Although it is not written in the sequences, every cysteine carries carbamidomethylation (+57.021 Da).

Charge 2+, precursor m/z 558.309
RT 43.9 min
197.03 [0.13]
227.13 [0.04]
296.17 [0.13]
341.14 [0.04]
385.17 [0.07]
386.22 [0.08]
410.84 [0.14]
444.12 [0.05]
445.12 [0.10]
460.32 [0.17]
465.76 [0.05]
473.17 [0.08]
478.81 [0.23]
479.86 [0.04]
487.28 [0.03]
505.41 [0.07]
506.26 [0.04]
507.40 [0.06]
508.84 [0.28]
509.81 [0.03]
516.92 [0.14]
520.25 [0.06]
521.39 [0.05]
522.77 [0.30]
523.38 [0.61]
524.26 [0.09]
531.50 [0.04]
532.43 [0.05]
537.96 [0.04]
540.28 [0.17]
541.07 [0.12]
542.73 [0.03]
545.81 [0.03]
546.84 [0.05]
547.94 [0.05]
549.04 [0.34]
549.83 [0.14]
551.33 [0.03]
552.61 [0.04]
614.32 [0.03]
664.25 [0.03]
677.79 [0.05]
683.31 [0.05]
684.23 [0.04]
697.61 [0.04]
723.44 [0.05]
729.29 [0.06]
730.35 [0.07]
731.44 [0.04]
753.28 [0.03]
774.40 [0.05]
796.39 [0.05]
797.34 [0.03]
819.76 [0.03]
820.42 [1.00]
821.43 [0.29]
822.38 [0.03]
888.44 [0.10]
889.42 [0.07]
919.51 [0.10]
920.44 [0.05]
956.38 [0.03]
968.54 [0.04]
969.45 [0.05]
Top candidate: VPVPESVNFK
Assignment confidence: very high
Mods: none
Elemental formula: C52H82N12O15
Theoretical neutral mass: 1114.6023 Da
Backbone bonds with an ion: 6 of 9
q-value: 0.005
Precursor neutral mass: 1114.603 Da
Order taken from the database: E5-S6, V7-F9
Peak identities:
197.03 b2+
296.17 b3+
410.84 y7++
460.32 y8++
507.40 y4+
508.84 y9++
549.04 prec-H2O++
723.44 y6+
820.42 y7+
821.43 y7+ isotope
919.51 y8+
920.44 y8+ isotope
969.45 b9+

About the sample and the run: Protease for the digest: trypsin. Precursors were fragmented using CID. Fragments were measured at unit resolution, so match them within 0.5 m/z.